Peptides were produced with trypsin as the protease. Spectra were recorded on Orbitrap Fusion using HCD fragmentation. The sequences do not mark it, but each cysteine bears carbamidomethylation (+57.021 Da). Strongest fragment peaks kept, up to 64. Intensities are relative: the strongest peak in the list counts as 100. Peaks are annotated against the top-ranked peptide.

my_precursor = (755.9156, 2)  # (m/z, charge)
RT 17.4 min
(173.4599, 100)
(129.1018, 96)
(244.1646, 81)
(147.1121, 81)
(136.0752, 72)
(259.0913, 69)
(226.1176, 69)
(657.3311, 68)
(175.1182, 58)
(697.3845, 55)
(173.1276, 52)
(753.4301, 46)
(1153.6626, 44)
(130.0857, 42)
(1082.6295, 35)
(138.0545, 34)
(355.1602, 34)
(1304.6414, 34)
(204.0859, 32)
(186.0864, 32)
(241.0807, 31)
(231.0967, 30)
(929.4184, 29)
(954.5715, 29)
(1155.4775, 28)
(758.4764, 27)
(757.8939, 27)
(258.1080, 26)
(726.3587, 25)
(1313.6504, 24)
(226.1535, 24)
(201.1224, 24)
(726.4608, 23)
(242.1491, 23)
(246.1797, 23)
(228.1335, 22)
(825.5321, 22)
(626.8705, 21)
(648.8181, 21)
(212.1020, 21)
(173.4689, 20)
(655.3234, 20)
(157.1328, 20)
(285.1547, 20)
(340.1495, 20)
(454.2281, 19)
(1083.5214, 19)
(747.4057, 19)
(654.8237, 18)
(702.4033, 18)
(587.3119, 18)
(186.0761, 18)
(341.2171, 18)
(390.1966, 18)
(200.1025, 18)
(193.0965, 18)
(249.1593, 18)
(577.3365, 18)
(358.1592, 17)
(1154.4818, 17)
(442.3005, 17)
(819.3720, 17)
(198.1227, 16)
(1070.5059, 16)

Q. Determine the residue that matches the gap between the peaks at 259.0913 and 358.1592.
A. Difference 99.0679, in line with valine (V) (residue mass 99.0684).

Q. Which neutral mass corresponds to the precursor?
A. Evaluating 2 × (m/z − 1.00728) gives 1509.817 Da.

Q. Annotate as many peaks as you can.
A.
147.1121 y1 +K
246.1797 y2 +V
442.3005 y4 +PV
726.4608 y6 +QR
825.5321 y7 +V
954.5715 y8 +E
1082.6295 y9 +Q
1153.6626 y10 +A
577.3365 y10^2
626.8705 y11^2 +V
259.0913 b2 +EE
358.1592 b3 +V
129.1018 y1-H2O
130.0857 y1-NH3
241.0807 b2-H2O
340.1495 b3-H2O
231.0967 a2
747.4057 precursor-NH3^2

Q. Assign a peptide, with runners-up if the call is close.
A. EEVAQEVQRPVVK
ID confidence: near certain
Runners-up: nothing close

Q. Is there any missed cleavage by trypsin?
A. None.

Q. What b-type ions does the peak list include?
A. b2 and b3.

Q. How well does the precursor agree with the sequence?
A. Error in ppm: +1.0 (calculated m/z 755.9148).

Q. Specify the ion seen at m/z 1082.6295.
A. The peak at m/z 1082.6295 is y9: the last 9 residues (QEVQRPVVK), charge 1+.